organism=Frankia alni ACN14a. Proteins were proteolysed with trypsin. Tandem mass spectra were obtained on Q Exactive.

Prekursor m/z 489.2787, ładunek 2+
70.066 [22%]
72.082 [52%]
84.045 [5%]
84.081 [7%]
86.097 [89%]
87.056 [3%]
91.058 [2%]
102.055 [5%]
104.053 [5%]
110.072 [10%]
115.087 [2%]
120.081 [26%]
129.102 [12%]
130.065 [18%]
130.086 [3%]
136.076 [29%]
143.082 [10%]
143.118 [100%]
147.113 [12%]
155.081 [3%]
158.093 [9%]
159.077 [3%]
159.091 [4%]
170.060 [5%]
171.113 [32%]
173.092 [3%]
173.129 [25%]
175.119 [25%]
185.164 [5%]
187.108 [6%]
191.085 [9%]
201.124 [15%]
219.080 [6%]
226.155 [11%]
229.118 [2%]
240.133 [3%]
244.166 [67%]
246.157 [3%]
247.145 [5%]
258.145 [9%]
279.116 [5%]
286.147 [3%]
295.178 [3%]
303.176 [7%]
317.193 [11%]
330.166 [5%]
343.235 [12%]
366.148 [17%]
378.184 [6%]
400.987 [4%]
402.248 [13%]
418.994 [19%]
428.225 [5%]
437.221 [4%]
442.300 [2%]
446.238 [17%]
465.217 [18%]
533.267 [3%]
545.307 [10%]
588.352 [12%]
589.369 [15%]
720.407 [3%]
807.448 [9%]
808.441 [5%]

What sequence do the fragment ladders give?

The precursor has m/z 489.2787 and charge 2+, which gives a neutral mass of 976.543 Da.

y ladder, read from the C-terminal end, beginning with water plus a proton (19.018):
y1 147.113: +128.095 = K
y2 244.166: +97.053 = P
y3 343.235: +99.069 = V
y4 442.300: +99.065 = V
y5 589.369: +147.069 = F
y6 720.407: +131.038 = M
y7 807.448: +87.041 = S
Remainder from the last y ion to MH+: 170.10 = maybe A + V, or G + L/I; order not shown

b fragments, read from the N-terminus, starting with one proton (1.007):
b2 171.113: +170.106 = maybe A + V, or G + L/I; order not shown
b3 258.145: +87.032 = S

Putting the steps together: <170.106>SMFVVPK. This is not a full sequence.

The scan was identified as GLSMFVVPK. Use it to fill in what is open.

170.106 = GL (calculated 170.106)
Its calculated mass is 976.542 Da, and the precursor gives 976.543.

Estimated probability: 0.99
Labelled peaks: 147.113 [y1]; 244.166 [y2]; 343.235 [y3]; 442.300 [y4]; 589.369 [y5]; 720.407 [y6]; 807.448 [y7]; 171.113 [b2]; 258.145 [b3]; 129.102 [y1-H2O]; 130.086 [y1-NH3]; 226.155 [y2-H2O]; 240.133 [b3-H2O]; 143.118 [a2]; 173.129 [int. LS-CO]; 191.085 [int. SM-CO]; 201.124 [int. LS]; 219.080 [int. SM]; 247.145 [int. FV]; 279.116 [int. MF]; 366.148 [int. SMF]; 378.184 [int. MFV]; 465.217 [int. SMFV]; 70.066 [immonium P]; 72.082 [immonium V]; 84.081 [immonium K-NH3]; 86.097 [immonium L/I]; 104.053 [immonium M]; 120.081 [immonium F]